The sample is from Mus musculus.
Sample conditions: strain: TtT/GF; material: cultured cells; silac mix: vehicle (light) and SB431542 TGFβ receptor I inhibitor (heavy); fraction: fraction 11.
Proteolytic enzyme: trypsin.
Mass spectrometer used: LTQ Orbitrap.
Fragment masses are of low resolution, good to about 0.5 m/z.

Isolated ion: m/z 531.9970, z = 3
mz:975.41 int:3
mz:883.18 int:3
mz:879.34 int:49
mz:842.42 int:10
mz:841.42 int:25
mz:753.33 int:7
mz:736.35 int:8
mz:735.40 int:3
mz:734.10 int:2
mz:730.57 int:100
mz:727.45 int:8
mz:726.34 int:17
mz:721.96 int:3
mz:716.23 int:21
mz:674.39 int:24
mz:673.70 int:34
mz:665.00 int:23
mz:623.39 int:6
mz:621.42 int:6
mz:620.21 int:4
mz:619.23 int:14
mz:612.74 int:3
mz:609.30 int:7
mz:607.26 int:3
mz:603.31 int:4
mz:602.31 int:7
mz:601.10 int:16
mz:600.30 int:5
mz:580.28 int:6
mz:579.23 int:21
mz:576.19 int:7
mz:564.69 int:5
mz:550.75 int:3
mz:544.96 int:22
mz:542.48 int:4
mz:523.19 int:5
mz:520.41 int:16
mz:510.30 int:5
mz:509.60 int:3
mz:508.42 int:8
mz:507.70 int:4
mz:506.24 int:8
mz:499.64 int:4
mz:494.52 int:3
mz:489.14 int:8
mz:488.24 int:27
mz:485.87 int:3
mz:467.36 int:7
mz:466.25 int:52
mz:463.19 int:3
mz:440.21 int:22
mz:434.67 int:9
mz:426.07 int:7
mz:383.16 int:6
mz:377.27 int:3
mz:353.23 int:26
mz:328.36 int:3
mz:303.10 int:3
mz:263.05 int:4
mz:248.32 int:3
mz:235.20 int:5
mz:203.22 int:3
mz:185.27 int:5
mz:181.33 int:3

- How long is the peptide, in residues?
  Residues: 13.

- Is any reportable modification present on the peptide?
  Yes, the following: a heavy SILAC label on K1, a heavy SILAC label on K6 and a heavy SILAC label on R13.

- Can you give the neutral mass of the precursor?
  The value is 1592.969 Da, the product of (m/z − 1.00728) and 3.

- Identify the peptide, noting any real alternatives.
  K[Label:13C(6)]IEEIK[Label:13C(6)]DFLLTAR[Label:13C(6)]
Est. probability: 99%

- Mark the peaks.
  248.32 b2, 353.23 y3, 434.67 b7++, 466.25 y4, 467.36 y4 iso1, 488.24 y8++ or b4-H2O, 506.24 b4, 508.42 b8++, 544.96 y9++, 579.23 y5, 580.28 y5 iso1, 609.30 y10++, 619.23 b5, 620.21 b5 iso1, 621.42 b10++, 665.00 y11-H2O++, 673.70 y11++, 726.34 y6, 727.45 y6 iso1, 730.57 y12++, 753.33 b6, 841.42 y7, 842.42 y7 iso1, 975.41 y8